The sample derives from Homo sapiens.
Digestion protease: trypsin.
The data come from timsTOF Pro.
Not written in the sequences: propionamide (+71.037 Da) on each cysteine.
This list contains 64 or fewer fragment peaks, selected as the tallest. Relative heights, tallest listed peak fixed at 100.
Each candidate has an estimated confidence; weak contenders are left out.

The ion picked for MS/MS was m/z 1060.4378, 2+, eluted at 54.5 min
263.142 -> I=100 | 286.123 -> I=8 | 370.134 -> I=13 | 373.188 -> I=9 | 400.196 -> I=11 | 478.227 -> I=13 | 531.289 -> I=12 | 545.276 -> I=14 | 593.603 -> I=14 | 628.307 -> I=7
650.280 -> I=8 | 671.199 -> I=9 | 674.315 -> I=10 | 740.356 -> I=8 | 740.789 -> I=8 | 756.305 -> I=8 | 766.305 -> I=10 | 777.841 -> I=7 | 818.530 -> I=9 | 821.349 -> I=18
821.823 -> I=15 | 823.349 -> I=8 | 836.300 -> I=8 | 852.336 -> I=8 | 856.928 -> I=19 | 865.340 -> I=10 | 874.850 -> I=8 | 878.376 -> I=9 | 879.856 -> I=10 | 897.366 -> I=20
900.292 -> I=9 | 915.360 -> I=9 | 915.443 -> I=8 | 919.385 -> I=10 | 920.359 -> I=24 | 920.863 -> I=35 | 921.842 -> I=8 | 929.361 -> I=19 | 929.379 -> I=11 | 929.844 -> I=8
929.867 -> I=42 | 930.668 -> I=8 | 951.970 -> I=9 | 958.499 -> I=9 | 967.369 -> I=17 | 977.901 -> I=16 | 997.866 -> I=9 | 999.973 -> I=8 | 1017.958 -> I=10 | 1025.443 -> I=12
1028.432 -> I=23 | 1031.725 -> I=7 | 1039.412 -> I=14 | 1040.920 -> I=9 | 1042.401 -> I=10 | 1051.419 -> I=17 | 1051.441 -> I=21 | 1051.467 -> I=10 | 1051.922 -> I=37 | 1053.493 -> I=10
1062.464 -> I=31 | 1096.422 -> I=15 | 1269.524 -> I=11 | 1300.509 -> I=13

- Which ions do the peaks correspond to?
  263.142 y_2, 478.227 y_4, 650.280 y_6, 852.336 y_8, 967.369 y_9, 545.276 b_4, 674.315 b_5, 821.349 b_6, 878.376 b_7, 1025.443 b_8, 821.823 b_14++, 865.340 b_15++, 929.361 b_16++, 977.901 b_17++, 373.188 y_3-H2O, 286.123 b_2-NH3, 920.359 b_16-H2O++, 920.863 b_16-NH3++, 1028.432 parent-CH4SO++, 1051.419 parent-H2O++, 1051.922 parent-NH3++

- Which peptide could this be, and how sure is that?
  CKLEEM(+15.99)GFQDSDGDSQPF - 0.99

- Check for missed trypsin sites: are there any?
  1; cleavage was missed after K2.